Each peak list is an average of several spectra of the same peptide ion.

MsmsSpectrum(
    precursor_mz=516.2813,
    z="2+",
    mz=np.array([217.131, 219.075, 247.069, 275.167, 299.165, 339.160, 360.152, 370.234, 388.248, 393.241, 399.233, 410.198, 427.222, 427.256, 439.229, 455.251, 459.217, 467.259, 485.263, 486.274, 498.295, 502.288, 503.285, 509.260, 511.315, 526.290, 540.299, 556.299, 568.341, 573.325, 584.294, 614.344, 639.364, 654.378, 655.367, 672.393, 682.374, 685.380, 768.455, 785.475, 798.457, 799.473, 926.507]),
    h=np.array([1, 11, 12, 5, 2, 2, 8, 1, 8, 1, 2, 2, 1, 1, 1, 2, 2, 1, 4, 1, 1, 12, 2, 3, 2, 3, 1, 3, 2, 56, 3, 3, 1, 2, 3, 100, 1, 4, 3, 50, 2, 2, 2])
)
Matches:
1. DMIVANLGAK [high]
Monoisotopic mass: 1030.5481 Da
Marked peaks:
* 672.393 = y7
* 573.325 = y6
* 785.475 = y8
* 247.069 = b2
* 502.288 = y5
* 219.075 = a2
* 360.152 = b3
* 388.248 = y4
* 275.167 = y3
* 485.263 = y5-NH3
* 655.367 = y7-NH3
* 768.455 = y8-NH3
* 556.299 = y6-NH3
* 503.285 = y5 M+1
* 299.165 = int. ANL
* 459.217 = b4
* 370.234 = y4-H2O
* 393.241 = y8++
* 486.274 = y5-NH3 M+1

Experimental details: Sampled organism(s): Zea mays. Which fragmentation method? CID.